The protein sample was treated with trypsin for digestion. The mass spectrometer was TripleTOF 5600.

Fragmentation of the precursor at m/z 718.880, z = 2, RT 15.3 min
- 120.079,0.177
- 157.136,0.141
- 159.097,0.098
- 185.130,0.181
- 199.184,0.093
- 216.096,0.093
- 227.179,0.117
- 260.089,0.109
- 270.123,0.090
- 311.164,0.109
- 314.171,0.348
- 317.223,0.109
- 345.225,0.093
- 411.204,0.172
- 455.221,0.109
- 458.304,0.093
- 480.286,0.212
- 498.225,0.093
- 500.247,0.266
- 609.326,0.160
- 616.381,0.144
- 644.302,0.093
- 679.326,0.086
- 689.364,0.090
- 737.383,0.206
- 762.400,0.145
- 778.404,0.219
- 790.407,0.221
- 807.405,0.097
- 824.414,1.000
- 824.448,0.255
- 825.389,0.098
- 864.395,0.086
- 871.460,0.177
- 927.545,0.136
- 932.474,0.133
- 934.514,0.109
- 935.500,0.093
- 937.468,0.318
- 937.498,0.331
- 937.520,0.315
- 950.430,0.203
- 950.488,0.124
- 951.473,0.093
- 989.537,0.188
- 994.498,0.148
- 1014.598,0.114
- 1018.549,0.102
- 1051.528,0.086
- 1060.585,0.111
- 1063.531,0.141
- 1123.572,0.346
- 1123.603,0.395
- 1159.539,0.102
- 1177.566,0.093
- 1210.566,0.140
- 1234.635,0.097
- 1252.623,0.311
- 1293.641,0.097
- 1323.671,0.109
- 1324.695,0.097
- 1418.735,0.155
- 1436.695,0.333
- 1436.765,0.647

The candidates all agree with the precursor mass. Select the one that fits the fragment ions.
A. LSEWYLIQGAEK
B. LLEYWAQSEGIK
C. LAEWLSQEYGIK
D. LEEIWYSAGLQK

Option: C; peptide: LAEWLSQEYGIK. The counts of b and y ions that match are 1 for A, 5 for B, 13 for C and 1 for D.

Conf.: 99%
Peak assignments:
317.223	y3
480.286	y4
609.326	y5
737.383	y6
824.414	y7
937.498	y8
1123.572	y9
1252.623	y10
1323.671	y11
185.130	b2
314.171	b3
500.247	b4
1177.566	b10
1159.539	b10-H2O
157.136	a2